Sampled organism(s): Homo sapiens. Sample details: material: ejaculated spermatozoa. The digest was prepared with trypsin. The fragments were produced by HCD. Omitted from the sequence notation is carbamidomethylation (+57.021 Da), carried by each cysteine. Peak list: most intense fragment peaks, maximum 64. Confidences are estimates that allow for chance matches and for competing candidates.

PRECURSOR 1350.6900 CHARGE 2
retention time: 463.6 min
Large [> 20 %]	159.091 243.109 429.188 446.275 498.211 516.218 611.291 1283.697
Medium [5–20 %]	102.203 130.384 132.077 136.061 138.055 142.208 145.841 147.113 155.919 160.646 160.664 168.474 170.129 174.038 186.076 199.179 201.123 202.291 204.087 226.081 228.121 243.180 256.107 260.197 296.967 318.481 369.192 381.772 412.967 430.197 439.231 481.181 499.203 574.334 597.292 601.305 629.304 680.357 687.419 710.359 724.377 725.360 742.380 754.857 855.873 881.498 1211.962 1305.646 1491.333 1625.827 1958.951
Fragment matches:
* 147.113 = y1+
* 159.091 = Imm-W
* 201.123 = SI internal
* 226.081 = b2-NH3+
* 243.109 = b2+
* 260.197 = y2+
* 429.188 = b3+
* 446.275 = y3+
* 498.211 = b4-H2O+
* 516.218 = b4+
* 574.334 = y4+
* 601.305 = a5+
* 611.291 = b5-H2O+
* 629.304 = b5+
* 687.419 = y5+
* 724.377 = b6-H2O+
* 725.360 = b6-NH3+
* 742.380 = b6+
* 1283.697 = y10+
Interpretation: NQWSIIGEFNN(deam)LPQEELLQWIK (0.45); alternatively NQWSIIGEFN(deam)NLPQEELLQWIK (0.45)
Positional isomers that this scan does not fully resolve.
From protein: Probable C-mannosyltransferase DPY19L2 (DPY19L2, Q6NUT2)
Position in protein: 607-628
Precursor neutral mass: 2699.365 Da